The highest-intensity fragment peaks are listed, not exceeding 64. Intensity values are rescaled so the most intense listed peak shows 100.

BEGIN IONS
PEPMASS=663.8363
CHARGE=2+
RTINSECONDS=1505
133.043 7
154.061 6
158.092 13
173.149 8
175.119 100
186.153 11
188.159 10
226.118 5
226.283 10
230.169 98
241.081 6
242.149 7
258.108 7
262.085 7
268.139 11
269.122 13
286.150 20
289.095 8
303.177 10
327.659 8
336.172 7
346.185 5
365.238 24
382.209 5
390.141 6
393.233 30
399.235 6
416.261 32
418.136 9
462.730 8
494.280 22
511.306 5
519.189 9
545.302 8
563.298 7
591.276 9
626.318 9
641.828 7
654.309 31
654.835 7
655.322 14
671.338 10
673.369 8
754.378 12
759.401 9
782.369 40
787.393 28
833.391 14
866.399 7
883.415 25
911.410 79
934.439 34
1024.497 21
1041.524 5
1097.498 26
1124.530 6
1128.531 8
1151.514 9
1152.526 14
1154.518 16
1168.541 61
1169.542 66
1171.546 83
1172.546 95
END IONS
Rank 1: [+229.1629]-YTC[+57.0215]QELQR (secure)
Theoretical neutral mass: 1325.6601 Da
Matched intensity: 54%
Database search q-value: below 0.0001
Source protein: THO complex subunit 5 (THOC5, Q13769)
Protein positions: 57-64
Neutral mass: 1325.658 Da
Residues whose order the peaks leave open: none
Peak assignments: 175.119 = y1 | 303.177 = y2 | 416.261 = y3 | 545.302 = y4 | 833.391 = y6 | 934.439 = y7 | 393.233 = b1 | 494.280 = b2 | 654.309 = b3 | 782.369 = b4 | 911.410 = b5 | 1024.497 = b6 | 158.092 = y1-NH3 | 286.150 = y2-NH3 | 399.235 = y3-NH3 | 365.238 = a1 | 626.318 = a3 | 754.378 = a4 | 883.415 = a5 | 654.835 = prec-H2O++ | 655.322 = prec-NH3++ | 242.149 = int LQ | 258.108 = int QE | 262.085 = int TC[+57.0215] | 289.095 = int C[+57.0215]Q | 390.141 = int TC[+57.0215]Q | 418.136 = int C[+57.0215]QE | 519.189 = int TC[+57.0215]QE | 133.043 = C(cam) immonium | 230.169 = tag ion

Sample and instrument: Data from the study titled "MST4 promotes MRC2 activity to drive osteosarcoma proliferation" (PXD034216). The sample derives from Homo sapiens. Recorded for this sample: strain: SaOS-2; material: osteosarcoma cells; tmt mix: MST4 overexpression and empty vector control, three replicates each. Proteolysis was carried out with trypsin. The instrument was Orbitrap Fusion, and the fragmentation method was HCD.